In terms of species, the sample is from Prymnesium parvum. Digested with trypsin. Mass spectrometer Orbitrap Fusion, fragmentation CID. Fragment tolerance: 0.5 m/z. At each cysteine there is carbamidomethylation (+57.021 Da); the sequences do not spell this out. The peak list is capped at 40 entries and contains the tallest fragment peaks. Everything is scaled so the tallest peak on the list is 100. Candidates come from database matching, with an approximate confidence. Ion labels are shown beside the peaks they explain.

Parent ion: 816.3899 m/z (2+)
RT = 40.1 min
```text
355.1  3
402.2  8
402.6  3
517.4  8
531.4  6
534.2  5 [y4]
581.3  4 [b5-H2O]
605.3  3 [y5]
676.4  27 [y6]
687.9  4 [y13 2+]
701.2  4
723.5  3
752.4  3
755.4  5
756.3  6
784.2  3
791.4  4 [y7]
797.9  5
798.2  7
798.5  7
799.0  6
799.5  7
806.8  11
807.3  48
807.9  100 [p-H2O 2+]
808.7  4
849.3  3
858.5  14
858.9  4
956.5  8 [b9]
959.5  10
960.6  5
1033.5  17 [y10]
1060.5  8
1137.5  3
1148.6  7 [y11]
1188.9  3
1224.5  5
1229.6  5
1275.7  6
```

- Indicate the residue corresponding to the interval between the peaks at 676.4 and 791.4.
  With a residue mass of 115.0, aspartate (D) matches the gap of 115.0.

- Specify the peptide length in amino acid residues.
  A total of 15 residues.

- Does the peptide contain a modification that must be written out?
  The answer is no.

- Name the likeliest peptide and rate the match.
  QELLDNGADAAACKR
Confidence: 99%

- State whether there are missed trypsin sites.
  Missed cleavages: 1; C-terminal to K14.

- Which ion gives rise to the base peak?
  The peak at m/z 807.9 belongs to p-H2O 2+, i.e. the whole peptide after loss of water.